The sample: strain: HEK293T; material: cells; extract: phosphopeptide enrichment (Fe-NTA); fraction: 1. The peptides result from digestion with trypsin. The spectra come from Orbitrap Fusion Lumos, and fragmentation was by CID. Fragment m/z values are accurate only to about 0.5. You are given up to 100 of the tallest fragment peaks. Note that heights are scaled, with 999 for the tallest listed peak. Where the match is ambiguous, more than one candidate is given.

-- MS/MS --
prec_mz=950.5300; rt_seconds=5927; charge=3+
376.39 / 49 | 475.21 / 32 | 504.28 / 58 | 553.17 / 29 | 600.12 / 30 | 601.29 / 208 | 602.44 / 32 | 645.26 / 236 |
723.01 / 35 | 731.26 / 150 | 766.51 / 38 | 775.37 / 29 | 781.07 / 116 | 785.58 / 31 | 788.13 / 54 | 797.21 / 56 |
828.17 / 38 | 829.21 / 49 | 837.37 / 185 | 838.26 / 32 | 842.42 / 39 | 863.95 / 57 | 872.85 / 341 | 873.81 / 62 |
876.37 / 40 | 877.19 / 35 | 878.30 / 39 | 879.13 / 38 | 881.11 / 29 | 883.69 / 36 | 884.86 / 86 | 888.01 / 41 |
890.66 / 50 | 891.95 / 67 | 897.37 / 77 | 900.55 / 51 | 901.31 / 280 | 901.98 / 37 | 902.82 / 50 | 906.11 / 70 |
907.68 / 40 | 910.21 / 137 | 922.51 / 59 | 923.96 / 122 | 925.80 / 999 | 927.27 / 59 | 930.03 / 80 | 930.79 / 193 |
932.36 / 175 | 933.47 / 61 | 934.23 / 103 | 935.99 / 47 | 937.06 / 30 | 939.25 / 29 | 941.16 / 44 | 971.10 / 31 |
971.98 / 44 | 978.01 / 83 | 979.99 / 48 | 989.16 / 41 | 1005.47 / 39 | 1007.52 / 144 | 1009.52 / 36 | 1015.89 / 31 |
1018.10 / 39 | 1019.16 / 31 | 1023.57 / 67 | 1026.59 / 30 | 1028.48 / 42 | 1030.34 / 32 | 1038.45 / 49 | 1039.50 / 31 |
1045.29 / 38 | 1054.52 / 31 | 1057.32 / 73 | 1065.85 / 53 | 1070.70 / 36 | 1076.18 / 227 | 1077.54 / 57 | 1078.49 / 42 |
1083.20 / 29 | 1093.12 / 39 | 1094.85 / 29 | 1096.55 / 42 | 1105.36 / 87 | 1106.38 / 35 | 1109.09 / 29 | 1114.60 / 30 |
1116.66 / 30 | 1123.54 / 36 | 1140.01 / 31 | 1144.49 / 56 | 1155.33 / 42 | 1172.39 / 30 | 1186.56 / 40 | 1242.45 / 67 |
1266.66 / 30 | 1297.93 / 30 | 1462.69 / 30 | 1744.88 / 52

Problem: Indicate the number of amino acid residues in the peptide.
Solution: Number of residues: 19.

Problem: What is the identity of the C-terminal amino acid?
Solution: Lysine, written K.

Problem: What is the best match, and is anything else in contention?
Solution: [TMT6plex]-NFTK[TMT6plex]PQDGDVIAPLIT[Phospho]PQK[TMT6plex] 0.99

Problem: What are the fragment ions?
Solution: 376.39 (y1), 601.29 (y3), 1105.36 (y7), 731.26 (b9^2+), 837.37 (b11^2+), 1744.88 (b12), 872.85 (b12^2+), 978.01 (b14^2+), 1007.52 (y7-H3PO4), 1076.18 (b16-H3PO4^2+), 645.26 (y9^2+ or b7^2+), 781.07 (y12^2+ or b10^2+), 602.44 (y3 M+1), 1106.38 (y7 M+1)

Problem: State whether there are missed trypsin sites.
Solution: No missed sites.